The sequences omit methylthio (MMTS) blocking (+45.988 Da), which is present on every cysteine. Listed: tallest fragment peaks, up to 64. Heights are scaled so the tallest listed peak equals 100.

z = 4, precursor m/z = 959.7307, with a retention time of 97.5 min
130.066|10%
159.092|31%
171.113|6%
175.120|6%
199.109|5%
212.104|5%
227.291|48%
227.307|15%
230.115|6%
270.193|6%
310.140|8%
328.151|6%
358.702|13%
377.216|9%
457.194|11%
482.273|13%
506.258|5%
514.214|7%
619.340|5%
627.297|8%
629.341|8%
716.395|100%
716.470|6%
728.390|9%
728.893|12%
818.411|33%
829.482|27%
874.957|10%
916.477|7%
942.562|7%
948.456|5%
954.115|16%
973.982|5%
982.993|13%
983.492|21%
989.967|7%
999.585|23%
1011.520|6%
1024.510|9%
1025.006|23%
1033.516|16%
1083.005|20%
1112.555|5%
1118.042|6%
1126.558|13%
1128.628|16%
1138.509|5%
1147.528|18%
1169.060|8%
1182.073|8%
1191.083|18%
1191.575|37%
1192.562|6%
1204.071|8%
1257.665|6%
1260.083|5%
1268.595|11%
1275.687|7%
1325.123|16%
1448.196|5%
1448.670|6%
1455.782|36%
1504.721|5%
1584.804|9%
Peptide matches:
#1 RIPDLHQNTSIGSTDITDTWEPTEEGLLPLETTR, probability 99%
Modifications: none
Chemical formula: C165H263N45O60
Explained intensity: 72%
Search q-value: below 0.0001
Precursor neutral mass: 3834.894 Da
Residues whose order the peaks leave open: R1-I2, P3-D4, L5-I11, G12-D15, T17-D18, P22-T23
Peak assignments: {"y6": 716.395, "b21^2 iso1": 1191.575, "y13": 1455.782, "b15^2": 818.411, "Imm-W": 159.092, "y7": 829.482, "y9": 999.585, "b19-NH3^2": 1025.006, "b18^2 iso1": 983.492, "b21^2": 1191.083, "b19^2": 1033.516, "y10": 1128.628, "b18^2": 982.993, "b20^2": 1126.558, "y6^2": 358.702, "b4": 482.273, "y13^2 iso1": 728.893, "int. EPTE": 457.194, "b16^2": 874.957, "b19-H2O^2": 1024.510, "y3": 377.216, "y13^2": 728.390, "y14": 1584.804, "y11^2": 629.341, "int. PTEEGL": 627.297, "int. EPT-H2O": 310.140, "b21-H2O^2": 1182.073, "y8": 942.562, "int. PTEEG": 514.214, "b11": 1275.687, "b17-H2O^2": 916.477, "b20-NH3^2": 1118.042, "y11": 1257.665, "b2": 270.193, "int. IG": 171.113, "int. EPT": 328.151, "y1": 175.120, "b18-H2O^2": 973.982, "y4": 506.258, "y5": 619.340, "int. PT": 199.109}

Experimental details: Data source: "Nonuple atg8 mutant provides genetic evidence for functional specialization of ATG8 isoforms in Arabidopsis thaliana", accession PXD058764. Sample: Arabidopsis thaliana. Sample conditions: strain: Col-0; material: seedlings, 7-day-old; extract: streptavidin pull-down of biotinylated proteins, on-bead trypsin digest. Peptides were generated by digestion with trypsin. Instrument: Orbitrap Exploris 480 (fragmentation by HCD).